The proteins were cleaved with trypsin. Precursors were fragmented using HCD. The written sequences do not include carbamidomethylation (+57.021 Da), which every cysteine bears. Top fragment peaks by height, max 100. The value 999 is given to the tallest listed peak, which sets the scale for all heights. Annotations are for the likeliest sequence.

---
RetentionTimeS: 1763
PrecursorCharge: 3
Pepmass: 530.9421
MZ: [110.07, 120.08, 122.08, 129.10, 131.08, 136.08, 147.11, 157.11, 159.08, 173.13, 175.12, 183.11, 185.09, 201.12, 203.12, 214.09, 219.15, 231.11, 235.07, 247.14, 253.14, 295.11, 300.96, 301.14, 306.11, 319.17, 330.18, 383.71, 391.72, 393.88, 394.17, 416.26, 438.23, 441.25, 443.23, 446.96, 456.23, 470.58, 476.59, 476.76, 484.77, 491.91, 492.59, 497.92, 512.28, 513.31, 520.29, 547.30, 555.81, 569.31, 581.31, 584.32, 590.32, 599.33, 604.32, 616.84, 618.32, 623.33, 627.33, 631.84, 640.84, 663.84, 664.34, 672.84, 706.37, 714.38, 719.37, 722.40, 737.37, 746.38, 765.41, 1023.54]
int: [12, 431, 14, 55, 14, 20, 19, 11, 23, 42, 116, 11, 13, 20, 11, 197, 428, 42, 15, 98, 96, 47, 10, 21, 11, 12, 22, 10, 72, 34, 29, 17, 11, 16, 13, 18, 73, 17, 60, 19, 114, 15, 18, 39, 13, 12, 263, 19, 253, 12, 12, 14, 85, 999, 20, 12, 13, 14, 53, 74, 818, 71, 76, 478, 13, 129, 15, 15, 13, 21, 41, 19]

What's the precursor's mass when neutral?
Neutral mass = 3 × (m/z − 1.00728) = 1589.804 Da.

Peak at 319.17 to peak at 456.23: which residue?
Subtraction gives 137.06, which matches the residue mass of histidine (H) (137.06).

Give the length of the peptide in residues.
15 residues long.

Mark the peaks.
175.12 = y1, 319.17 = y3, 456.23 = y4, 391.72 = y7++, 441.25 = y8++, 484.77 = y9++, 520.29 = y10++, 555.81 = y11++, 599.33 = y12++, 672.84 = y13++, 746.38 = y14++, 497.92 = y14+++, 247.14 = b2, 394.17 = b3, 157.11 = y1-H2O, 438.23 = y4-H2O, 765.41 = y7-NH3, 547.30 = y11-NH3++, 590.32 = y12-H2O++, 640.84 = y13-CH4SO++, 663.84 = y13-H2O++, 664.34 = y13-NH3++, 714.38 = y14-CH4SO++, 737.37 = y14-H2O++, 330.18 = b3-CH4SO, 219.15 = a2, 131.08 = int(SA-CO), 159.08 = int(SA), 235.07 = int(M(+15.99)S), 295.11 = int(FM(+15.99)), 306.11 = int(M(+15.99)SA), 110.07 = immonium H, 120.08 = immonium F

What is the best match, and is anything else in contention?
VFM(+15.99)SAASVGIRHGSR
ID confidence: near certain